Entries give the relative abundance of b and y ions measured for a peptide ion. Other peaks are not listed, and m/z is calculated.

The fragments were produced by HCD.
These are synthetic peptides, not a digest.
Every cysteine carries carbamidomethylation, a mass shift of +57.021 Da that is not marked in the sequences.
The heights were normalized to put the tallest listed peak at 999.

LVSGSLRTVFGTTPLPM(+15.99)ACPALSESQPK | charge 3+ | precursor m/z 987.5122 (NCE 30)
147.113	47 [y1]
213.160	57 [b2]
244.166	175 [y2]
459.256	57 [y4]
478.756	33 [y9^2+]
558.771	32 [y10^2+]
588.299	45 [y5]
660.370	29 [b13^2+]
675.331	79 [y6]
716.334	999 [y13^2+]
772.876	38 [y14^2+]
788.415	56 [y7]
821.402	131 [y15^2+]
859.452	36 [y8]
956.505	485 [y9]
1060.615	55 [b10]
1116.535	120 [y10]
1187.573	158 [y11]
1202.604	94 [y22^2+]
1218.684	72 [b12]
1319.732	299 [b13]
1334.608	67 [y12]
1431.661	288 [y13]
1529.869	385 [b15]
1641.797	44 [y15]

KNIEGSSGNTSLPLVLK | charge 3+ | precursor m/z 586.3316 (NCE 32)
147.113	320 [y1]
243.140	30 [b4^2+]
260.197	217 [y2]
285.205	215 [y5^2+]
315.166	17 [b6^2+]
356.229	95 [b3]
359.265	124 [y3]
387.193	15 [b8^2+]
444.215	38 [b9^2+]
472.349	46 [y4]
485.272	123 [b4]
494.738	141 [b10^2+]
542.293	72 [b5]
569.402	999 [y5]
629.325	104 [b6]
682.486	240 [y6]
716.357	90 [b7]
749.399	43 [b15^2+]
769.518	320 [y7]
773.379	146 [b8]
870.566	92 [y8]
887.422	171 [b9]
988.469	28 [b10]
1075.501	30 [b11]

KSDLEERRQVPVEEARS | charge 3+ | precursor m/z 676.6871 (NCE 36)
106.050	76 [y1]
216.134	53 [b2]
262.151	37 [y2]
331.161	123 [b3]
333.188	999 [y3]
394.201	125 [y7^2+]
462.231	176 [y4]
507.764	172 [y9^2+]
507.770	172 [b8^2+]
571.799	170 [b9^2+]
573.288	78 [b5]
585.815	120 [y10^2+]
591.273	137 [y5]
621.333	107 [b10^2+]
663.865	298 [y11^2+]
669.860	39 [b11^2+]
690.342	68 [y6]
702.330	94 [b6]
719.394	59 [b12^2+]
728.387	113 [y12^2+]
783.915	178 [b13^2+]
787.394	480 [y7]
792.908	21 [y13^2+]
848.437	388 [b14^2+]
849.450	163 [y14^2+]
858.432	18 [b7]
883.955	65 [b15^2+]
886.463	107 [y8]
906.964	31 [y15^2+]
950.480	47 [y16^2+]
1014.521	59 [y9]
1014.533	59 [b8]

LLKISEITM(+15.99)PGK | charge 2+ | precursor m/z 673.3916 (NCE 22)
147.113	42 [y1]
204.134	15 [y2]
227.175	97 [b2]
301.187	341 [y3]
355.270	167 [b3]
448.222	108 [y4]
468.354	446 [b4]
549.270	156 [y5]
555.386	74 [b5]
560.308	999 [y10^2+]
616.850	159 [y11^2+]
662.354	121 [y6]
684.429	92 [b6]
791.397	107 [y7]
797.513	96 [b7]
878.429	558 [y8]
898.561	47 [b8]
991.513	445 [y9]
1045.596	198 [b9]
1119.608	94 [y10]
1199.670	15 [b11]

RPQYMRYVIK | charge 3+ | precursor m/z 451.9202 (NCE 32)
147.113	334 [y1]
191.614	19 [b3^2+]
254.161	83 [b2]
260.197	61 [y2]
338.665	3 [b5^2+]
359.265	7 [y3]
382.220	65 [b3]
416.716	413 [b6^2+]
486.770	3 [y7^2+]
498.248	502 [b7^2+]
522.329	8 [y4]
545.283	40 [b4]
547.782	999 [b8^2+]
550.800	8 [y8^2+]
599.326	53 [y9^2+]
604.324	427 [b9^2+]
676.324	18 [b5]
678.430	10 [y5]
809.470	9 [y6]
832.425	4 [b6]
972.534	11 [y7]
995.488	7 [b7]
1094.556	19 [b8]
1100.592	7 [y8]
1197.645	10 [y9]

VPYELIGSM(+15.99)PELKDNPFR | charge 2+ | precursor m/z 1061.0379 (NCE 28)
175.119	138 [y1]
197.128	129 [b2]
360.192	86 [b3]
419.240	123 [y3]
489.234	289 [b4]
533.283	459 [y4]
602.318	699 [b5]
648.310	158 [y5]
703.840	206 [y12^2+]
715.403	463 [b6]
760.382	200 [y13^2+]
772.424	75 [b7]
776.405	210 [y6]
816.924	167 [y14^2+]
859.456	64 [b8]
881.446	183 [y15^2+]
889.489	89 [y7]
962.977	142 [y16^2+]
1006.491	141 [b9]
1011.504	725 [y17^2+]
1115.584	999 [y9]
1345.671	73 [b12]
1349.652	205 [y11]
1406.673	945 [y12]
1519.757	379 [y13]
1588.793	142 [b14]
1632.841	146 [y14]

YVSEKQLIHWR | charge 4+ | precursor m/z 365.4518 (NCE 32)
175.119	430 [y1]
242.147	65 [y5^3+]
249.632	354 [y3^2+]
263.139	52 [b2]
306.174	67 [y4^2+]
350.171	24 [b3]
361.198	659 [y2]
362.716	35 [y5^2+]
368.187	40 [b6^2+]
399.556	159 [y9^3+]
426.746	37 [y6^2+]
490.793	194 [y7^2+]
498.257	999 [y3]
555.314	38 [y8^2+]
598.830	162 [y9^2+]
611.341	456 [y4]
724.425	471 [y5]
735.367	14 [b6]
852.484	440 [y6]
980.579	60 [y7]

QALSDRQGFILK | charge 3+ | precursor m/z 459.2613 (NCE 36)
147.113	999 [y1]
200.103	76 [b2]
260.197	629 [y2]
313.187	17 [b3]
373.281	71 [y3]
431.269	102 [y7^2+]
488.782	77 [y8^2+]
502.251	11 [b9^2+]
520.349	17 [y4]
532.298	529 [y9^2+]
577.371	62 [y5]
588.840	145 [y10^2+]
624.359	41 [y11^2+]
671.347	34 [b6]
705.429	13 [y6]
856.427	11 [b8]
861.531	11 [y7]
1063.589	42 [y9]

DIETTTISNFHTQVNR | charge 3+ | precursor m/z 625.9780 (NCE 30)
175.119	86 [y1]
229.118	994 [b2]
289.162	177 [y2]
358.161	288 [b3]
377.701	80 [y6^2+]
388.230	135 [y3]
451.236	92 [y7^2+]
459.209	125 [b4]
508.257	176 [y8^2+]
516.289	208 [y4]
551.773	999 [y9^2+]
608.315	661 [y10^2+]
617.337	525 [y5]
658.839	749 [y11^2+]
709.363	764 [y12^2+]
754.395	511 [y6]
759.887	879 [y13^2+]
824.408	846 [y14^2+]
901.464	274 [y7]
1015.507	219 [y8]
1102.539	702 [y9]
1215.623	122 [y10]
1316.671	40 [y11]

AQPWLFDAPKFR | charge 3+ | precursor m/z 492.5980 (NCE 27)
175.119	14 [y1]
200.103	280 [b2]
274.171	26 [y4^2+]
309.690	57 [y5^2+]
322.187	12 [y2]
367.203	8 [y6^2+]
440.737	50 [y7^2+]
450.282	6 [y3]
497.279	167 [y8^2+]
547.335	82 [y4]
590.319	168 [y9^2+]
618.372	119 [y5]
638.846	999 [y10^2+]
733.399	113 [y6]
880.468	207 [y7]
993.552	228 [y8]
1179.631	28 [y9]